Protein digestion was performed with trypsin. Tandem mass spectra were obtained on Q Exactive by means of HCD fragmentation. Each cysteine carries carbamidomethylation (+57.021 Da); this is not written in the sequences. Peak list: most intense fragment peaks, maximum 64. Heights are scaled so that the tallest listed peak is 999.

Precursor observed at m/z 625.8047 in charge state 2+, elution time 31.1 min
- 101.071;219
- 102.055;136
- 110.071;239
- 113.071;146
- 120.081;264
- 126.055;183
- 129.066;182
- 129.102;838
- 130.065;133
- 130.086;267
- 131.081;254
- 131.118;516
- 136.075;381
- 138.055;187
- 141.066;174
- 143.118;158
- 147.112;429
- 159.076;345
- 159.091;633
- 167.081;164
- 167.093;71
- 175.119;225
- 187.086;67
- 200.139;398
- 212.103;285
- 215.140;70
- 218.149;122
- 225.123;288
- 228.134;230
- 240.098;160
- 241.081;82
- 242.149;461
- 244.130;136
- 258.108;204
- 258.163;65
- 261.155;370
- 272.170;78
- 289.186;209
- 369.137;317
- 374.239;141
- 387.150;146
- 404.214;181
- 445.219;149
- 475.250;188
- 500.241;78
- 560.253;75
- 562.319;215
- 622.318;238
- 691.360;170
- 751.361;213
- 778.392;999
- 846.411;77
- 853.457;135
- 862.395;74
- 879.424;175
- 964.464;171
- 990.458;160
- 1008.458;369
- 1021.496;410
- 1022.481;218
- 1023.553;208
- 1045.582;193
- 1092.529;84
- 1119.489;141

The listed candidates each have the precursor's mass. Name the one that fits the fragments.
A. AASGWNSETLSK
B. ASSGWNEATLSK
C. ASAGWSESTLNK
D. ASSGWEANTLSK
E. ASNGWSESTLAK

It's C: ASAGWSESTLNK. The matched b and y ions number 4 for A, 3 for B, 11 for C, 4 for D and 4 for E.

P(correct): 99%
Fragment annotation: 147.112 y1; 261.155 y2; 374.239 y3; 562.319 y5; 691.360 y6; 778.392 y7; 964.464 y8; 1021.496 y9; 1092.529 y10; 159.076 b2; 990.458 b10; 129.102 y1-H2O; 130.086 y1-NH3; 244.130 y2-NH3; 141.066 b2-H2O; 212.103 b3-H2O; 131.081 a2; 102.055 immonium E; 159.091 immonium W